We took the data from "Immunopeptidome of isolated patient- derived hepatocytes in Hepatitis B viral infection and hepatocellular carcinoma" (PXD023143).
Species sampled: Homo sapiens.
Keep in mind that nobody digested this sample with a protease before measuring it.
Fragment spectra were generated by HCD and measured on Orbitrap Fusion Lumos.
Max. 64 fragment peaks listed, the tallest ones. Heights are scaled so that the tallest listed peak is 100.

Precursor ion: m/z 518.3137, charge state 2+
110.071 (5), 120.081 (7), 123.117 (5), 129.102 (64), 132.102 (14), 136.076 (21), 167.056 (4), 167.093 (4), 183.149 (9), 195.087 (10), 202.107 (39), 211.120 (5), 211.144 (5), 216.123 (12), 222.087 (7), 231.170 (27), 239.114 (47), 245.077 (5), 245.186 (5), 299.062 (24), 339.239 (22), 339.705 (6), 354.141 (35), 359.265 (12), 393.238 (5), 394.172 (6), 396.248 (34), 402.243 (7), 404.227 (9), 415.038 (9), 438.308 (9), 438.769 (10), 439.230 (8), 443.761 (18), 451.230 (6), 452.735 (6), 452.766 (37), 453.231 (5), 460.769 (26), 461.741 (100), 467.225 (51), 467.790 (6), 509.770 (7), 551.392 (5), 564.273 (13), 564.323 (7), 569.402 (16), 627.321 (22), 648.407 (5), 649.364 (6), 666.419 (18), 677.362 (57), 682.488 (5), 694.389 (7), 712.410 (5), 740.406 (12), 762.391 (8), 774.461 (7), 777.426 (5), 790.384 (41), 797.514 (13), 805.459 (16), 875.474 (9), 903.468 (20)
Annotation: 110.071 = imm. H | 132.102 = y1 | 211.120 = a2 | 231.170 = y2 | 239.114 = b2 | 339.239 = PIK internal | 354.141 = b3 | 359.265 = y3 | 438.308 = PIKV internal | 439.230 = a4 | 443.761 = b8-H2O²⁺ | 452.766 = b8²⁺ | 467.225 = b4 | 467.790 = y8²⁺ | 564.273 = b5 | 569.402 = y5 | 649.364 = a6 | 677.362 = b6 | 682.488 = y6 | 797.514 = y7 | 805.459 = b7
Plausible peptides:
* THDIPIKVI: secure
Mods: none | Theoretical neutral mass: 1034.6124 Da | Error: +0.4 ppm | Explained intensity: 40% | Cleavages seen: 8 of 8 | Measured neutral mass: 1034.613 Da | Stretches of unproven order: none